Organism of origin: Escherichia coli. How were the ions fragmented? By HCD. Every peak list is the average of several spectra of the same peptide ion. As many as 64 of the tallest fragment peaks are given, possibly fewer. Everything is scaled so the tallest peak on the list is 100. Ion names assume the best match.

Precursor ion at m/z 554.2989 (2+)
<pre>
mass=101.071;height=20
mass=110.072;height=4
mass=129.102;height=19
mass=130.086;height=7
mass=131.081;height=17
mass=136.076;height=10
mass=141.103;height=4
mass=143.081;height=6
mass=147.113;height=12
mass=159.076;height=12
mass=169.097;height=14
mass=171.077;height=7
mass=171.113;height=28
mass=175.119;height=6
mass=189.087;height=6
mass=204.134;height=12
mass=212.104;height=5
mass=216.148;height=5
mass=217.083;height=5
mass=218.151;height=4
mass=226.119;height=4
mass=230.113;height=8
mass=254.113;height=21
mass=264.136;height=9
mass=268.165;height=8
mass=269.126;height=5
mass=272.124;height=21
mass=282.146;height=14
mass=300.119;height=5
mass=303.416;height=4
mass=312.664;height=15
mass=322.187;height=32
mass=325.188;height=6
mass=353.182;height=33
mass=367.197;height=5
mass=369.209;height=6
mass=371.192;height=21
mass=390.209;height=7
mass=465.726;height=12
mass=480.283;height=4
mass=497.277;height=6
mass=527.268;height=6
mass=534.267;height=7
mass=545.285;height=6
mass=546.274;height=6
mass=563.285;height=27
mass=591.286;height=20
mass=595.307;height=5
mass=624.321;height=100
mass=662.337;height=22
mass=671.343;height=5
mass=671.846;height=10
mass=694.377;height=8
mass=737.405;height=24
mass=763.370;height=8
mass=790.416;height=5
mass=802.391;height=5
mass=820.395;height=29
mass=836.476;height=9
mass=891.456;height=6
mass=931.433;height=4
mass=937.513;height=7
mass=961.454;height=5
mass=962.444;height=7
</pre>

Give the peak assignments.
175.119 is y1; 390.209 is y4; 527.268 is y5; 264.136 is y5++; 624.321 is y6; 312.664 is y6++; 737.405 is y7; 369.209 is y7++; 836.476 is y8; 937.513 is y9; 171.077 is b2; 272.124 is b3; 371.192 is b4; 254.113 is b3-H2O; 353.182 is b4-H2O; 143.081 is a2; 110.072 is imm H

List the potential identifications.
[+42.0106]-GATVLPHGTGR
How sure: 0.99
Also possible: none found